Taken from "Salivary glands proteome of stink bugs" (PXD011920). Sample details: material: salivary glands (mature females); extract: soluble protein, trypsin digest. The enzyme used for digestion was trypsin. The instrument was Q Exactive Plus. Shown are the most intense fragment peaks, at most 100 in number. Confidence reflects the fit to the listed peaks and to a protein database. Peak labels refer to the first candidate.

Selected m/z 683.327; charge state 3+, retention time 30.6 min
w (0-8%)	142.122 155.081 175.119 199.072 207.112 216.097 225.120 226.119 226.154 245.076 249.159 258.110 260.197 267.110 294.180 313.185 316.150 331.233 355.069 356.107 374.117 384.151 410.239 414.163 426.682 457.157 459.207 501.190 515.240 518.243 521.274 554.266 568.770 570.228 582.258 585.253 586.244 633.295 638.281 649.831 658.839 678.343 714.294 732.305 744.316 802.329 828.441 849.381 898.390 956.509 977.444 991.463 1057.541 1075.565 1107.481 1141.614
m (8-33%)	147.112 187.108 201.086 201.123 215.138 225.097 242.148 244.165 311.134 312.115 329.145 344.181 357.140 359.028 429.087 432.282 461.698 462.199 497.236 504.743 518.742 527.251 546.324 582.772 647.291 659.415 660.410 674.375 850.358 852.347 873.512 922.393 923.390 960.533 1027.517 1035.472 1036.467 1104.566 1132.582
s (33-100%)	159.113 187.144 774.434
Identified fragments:
147.112: y1 +K
260.197: y2 +L
331.233: y3 +A
432.282: y4 +T
546.324: y5 +N
659.415: y6 +I
774.434: y7 +D
873.512: y8 +V
960.533: y9 +S
1075.565: y10 +D
1132.582: y11 +G
658.839: y13++ +PS
215.138: b2 +TI
344.181: b3 +E
459.207: b4 +D
732.305: b7 +ESG
1057.541: y10-H2O
649.831: y13-H2O++
678.343: y14-H2O++
714.294: b7-H2O
187.144: a2
329.145: int(SGPS)
356.107: int(EDE-H2O)
357.140: int(PSGD)
374.117: int(EDE)
Candidate peptides:
- TIEDESGPSGDSVDINTALK - secure
Modified residues: none
Calculated monoisotopic mass: 2046.9593 Da
Intensity explained: 42%
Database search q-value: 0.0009
Neutral mass: 2046.959 Da
Residues whose order the peaks leave open: T1-I2, E5-G7, P8-S9